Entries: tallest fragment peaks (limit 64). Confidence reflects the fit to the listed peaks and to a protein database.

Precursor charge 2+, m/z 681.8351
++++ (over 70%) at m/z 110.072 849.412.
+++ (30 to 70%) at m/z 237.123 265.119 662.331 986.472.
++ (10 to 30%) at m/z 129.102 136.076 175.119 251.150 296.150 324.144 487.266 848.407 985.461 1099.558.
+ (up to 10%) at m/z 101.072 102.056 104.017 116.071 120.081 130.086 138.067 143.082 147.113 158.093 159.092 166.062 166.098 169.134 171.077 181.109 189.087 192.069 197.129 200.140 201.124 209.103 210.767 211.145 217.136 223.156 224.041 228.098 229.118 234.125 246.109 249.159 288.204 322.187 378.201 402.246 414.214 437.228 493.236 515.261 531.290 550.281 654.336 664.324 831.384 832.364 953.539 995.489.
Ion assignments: 175.119 y1 +R, 288.204 y2 +I, 402.246 y3 +N, 531.290 y4 +E, 662.331 y5 +M, 848.407 y6 +W, 985.461 y7 +H, 493.236 y7++, 265.119 b2 +TY, 378.201 b3 +L, 515.261 b4 +H, 158.093 y1-NH3, 831.384 y6-NH3, 237.123 a2, 487.266 a4, 223.156 int LH-CO, 251.150 int LH, 296.150 int HW-CO, 324.144 int HW, 414.214 int YLH, 437.228 int LHW, 102.056 immonium E, 110.072 immonium H, 136.076 immonium Y, 159.092 immonium W
Best candidate: TYLHWMENIR
How sure: high
Formula: C62H91N17O16S | Matched intensity: 61% | Bond coverage: 8 of 9 | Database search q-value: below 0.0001 | From protein: Valine--tRNA ligase (valS, Q05873) | Stretches of unproven order: T1-Y2

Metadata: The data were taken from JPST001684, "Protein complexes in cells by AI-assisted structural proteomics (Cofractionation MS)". Origin (species): Bacillus subtilis subsp. subtilis str. 168. Sample conditions: strain: 168. Proteins were proteolysed with trypsin. These spectra were measured on Q Exactive.